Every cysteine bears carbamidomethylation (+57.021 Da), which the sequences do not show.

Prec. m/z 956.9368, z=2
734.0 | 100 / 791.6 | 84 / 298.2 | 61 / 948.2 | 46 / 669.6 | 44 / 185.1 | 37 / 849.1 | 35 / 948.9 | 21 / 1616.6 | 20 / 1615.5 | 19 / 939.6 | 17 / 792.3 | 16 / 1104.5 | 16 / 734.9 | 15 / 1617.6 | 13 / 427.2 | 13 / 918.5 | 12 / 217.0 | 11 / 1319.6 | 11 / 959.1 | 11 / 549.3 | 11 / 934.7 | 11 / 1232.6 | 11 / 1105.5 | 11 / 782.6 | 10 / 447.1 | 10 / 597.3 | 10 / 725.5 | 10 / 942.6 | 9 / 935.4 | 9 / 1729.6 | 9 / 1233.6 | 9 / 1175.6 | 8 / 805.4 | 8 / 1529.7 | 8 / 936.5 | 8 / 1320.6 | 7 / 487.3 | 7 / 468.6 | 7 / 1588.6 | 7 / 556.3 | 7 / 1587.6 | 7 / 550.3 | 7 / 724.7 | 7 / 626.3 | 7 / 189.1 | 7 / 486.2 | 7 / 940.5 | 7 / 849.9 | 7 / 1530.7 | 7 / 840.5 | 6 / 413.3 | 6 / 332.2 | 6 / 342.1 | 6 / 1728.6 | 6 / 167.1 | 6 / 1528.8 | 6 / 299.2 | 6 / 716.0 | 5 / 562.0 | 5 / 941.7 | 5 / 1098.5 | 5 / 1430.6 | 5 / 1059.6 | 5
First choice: SEDDESGAGELTR[Label:13C(6)15N(4)]EELR[Label:13C(6)15N(4)]
Assignment confidence: 99%
Modified residues: a heavy SILAC label on R13 and a heavy SILAC label on R17
Chemical formula: C62[13C]12H121N15[15N]8O35
Bond coverage: 12 of 16
Protein's organism: Homo sapiens
Neutral mass: 1911.859 Da
Fragment assignments:
185.1 y(1)
298.2 y(2)
427.2 y(3)
556.3 y(4)
936.5 y(7)
562.0 y(9)(2+)
597.3 y(10)(2+)
626.3 y(11)(2+)
669.6 y(12)(2+)
734.0 y(13)(2+)
791.6 y(14)(2+)
849.1 y(15)(2+)
217.0 b(2)
332.2 b(3)
447.1 b(4)
1615.5 b(15)
1728.6 b(16)
167.1 y(1)-H2O
805.4 y(6)-H2O
918.5 y(7)-H2O
1104.5 y(9)-H2O
1175.6 y(10)-H2O
1232.6 y(11)-H2O
1319.6 y(12)-H2O
189.1 a(2)
1587.6 a(15)
948.2 prec-H2O(2+)
1616.6 b(15) M+1

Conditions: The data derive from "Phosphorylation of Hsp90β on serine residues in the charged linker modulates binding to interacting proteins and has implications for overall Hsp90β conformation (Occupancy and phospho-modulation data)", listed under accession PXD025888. The sample is from Homo sapiens. Mass spectrometer: Orbitrap Fusion. Fragments were measured at unit resolution, so match them within 0.5 m/z.